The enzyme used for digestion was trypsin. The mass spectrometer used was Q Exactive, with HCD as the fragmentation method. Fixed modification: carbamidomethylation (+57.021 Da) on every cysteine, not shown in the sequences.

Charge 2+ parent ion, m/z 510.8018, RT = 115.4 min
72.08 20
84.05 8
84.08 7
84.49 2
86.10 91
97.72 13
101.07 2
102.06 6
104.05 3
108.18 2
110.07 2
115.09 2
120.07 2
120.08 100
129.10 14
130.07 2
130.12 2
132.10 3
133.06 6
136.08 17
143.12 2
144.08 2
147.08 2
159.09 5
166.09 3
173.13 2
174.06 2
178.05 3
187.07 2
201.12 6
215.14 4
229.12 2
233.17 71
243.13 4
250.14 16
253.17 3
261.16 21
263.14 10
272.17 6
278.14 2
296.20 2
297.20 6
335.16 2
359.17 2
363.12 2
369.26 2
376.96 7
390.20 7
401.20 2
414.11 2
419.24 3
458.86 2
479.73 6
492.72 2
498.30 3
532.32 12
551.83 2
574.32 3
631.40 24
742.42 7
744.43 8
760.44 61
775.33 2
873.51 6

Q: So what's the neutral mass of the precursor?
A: Subtract 1.00728 from the m/z and multiply the result by 2: 1019.589 Da.

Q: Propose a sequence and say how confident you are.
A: FLEVLRPF
Assignment confidence: 99%

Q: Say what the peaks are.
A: y1 166.09, y2 263.14, y3 419.24, y4 532.32, y5 631.40, y6 760.44, y7 873.51, b2 261.16, b3 390.20, y6-H2O 742.42, a2 233.17, internal EV-CO 201.12, internal LE-CO 215.14, internal EV 229.12, internal LE 243.13, internal VLR 369.26, internal EVLR 498.30, Imm-V 72.08, Imm-E-H2O 84.05, Imm-L/I 86.10, Imm-E 102.06, Imm-F 120.08

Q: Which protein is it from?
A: Translocon Sec61/SecY plug domain-containing protein (NEMVEDRAFT_v1g190623, A7SJW4), residues 5 to 12.

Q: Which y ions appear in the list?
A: y1, y2, y3, y4, y5, y6 and y7.

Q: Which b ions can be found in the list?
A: b2 and b3.